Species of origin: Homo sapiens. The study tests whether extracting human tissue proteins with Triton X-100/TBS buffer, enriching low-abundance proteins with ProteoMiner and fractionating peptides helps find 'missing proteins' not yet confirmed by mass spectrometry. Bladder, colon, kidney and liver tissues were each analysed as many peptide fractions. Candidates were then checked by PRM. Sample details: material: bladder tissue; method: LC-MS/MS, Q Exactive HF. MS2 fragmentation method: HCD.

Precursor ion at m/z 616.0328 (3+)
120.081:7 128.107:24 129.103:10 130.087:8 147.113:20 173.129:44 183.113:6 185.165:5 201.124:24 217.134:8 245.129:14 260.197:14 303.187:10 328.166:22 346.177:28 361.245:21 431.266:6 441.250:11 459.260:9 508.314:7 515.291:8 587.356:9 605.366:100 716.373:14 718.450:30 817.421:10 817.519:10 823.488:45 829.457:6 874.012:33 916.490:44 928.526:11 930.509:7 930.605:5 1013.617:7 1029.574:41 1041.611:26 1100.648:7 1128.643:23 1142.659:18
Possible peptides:
1) VTSLRPFDLVIPFTIK (0.99)
Calculated mass: 1845.0764 Da
Error: +0.1 ppm
Share of listed intensity explained: 81%
Taxon: Homo sapiens
Stretches of unproven order: S3-D8
Explained peaks:
mz,ion
120.081,immonium F
129.103,y1-H2O
130.087,y1-NH3
147.113,y1
173.129,a2
183.113,b2-H2O
201.124,b2
217.134,int PF-CO
245.129,int PF
260.197,y2
303.187,y5++
328.166,int PFT-H2O
346.177,int PFT
361.245,y3
459.260,int IPFT
508.314,y4
515.291,b9++
587.356,y5-H2O
605.366,y5
718.450,y6
817.519,y7
823.488,y14++
874.012,y15++
916.490,b8
930.605,y8
1029.574,b9
1100.648,a10
1128.643,b10